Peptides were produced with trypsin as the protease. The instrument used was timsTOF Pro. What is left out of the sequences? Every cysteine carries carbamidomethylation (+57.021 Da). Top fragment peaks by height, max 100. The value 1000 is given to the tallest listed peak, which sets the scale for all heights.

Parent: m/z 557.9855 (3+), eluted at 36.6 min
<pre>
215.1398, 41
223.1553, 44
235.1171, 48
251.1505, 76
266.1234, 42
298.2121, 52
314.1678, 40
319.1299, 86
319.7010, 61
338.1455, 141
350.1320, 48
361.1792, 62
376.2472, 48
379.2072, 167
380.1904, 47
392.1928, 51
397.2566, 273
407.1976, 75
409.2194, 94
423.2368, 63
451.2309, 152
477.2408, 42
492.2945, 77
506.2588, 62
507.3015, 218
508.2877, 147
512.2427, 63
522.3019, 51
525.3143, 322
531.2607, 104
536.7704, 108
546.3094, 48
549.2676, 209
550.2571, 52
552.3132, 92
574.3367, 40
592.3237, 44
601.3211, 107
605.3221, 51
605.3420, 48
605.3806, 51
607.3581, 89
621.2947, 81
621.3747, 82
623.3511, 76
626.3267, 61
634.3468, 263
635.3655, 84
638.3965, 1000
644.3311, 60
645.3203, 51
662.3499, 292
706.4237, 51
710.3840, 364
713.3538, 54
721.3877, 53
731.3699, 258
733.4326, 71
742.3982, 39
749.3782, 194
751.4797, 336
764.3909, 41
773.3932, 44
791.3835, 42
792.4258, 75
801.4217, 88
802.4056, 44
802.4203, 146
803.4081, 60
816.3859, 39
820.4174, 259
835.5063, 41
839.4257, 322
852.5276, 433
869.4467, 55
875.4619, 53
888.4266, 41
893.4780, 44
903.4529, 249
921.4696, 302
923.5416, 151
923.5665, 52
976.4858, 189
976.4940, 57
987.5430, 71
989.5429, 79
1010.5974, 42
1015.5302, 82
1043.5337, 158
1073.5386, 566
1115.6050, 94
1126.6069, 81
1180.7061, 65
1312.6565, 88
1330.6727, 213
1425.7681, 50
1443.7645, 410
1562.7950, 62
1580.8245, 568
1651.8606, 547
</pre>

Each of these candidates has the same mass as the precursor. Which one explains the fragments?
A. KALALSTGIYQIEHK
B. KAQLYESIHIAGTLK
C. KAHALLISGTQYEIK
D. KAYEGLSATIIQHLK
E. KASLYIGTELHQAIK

The answer is D.

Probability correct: 99%
What each peak is: y3 at 397.26; y4 at 525.31; y5 at 638.40; y5++ at 319.70; y6 at 751.48; y6++ at 376.25; y7 at 852.53; y8 at 923.57; y9 at 1010.60; y11 at 1180.71; b5 at 549.27; b6 at 662.35; b7 at 749.38; b8 at 820.42; b9 at 921.47; y4-H2O at 507.30; y4-NH3 at 508.29; y5-NH3 at 621.37; y7-NH3 at 835.51; b5-H2O at 531.26; b6-H2O at 644.33; b6-NH3 at 645.32; b7-H2O at 731.37; b8-H2O at 802.41; b9-H2O at 903.45; a7 at 721.39; a8 at 792.43; precursor-NH3+++ at 552.31; int YEG at 350.13; int IQH at 379.21; int IIQH at 492.29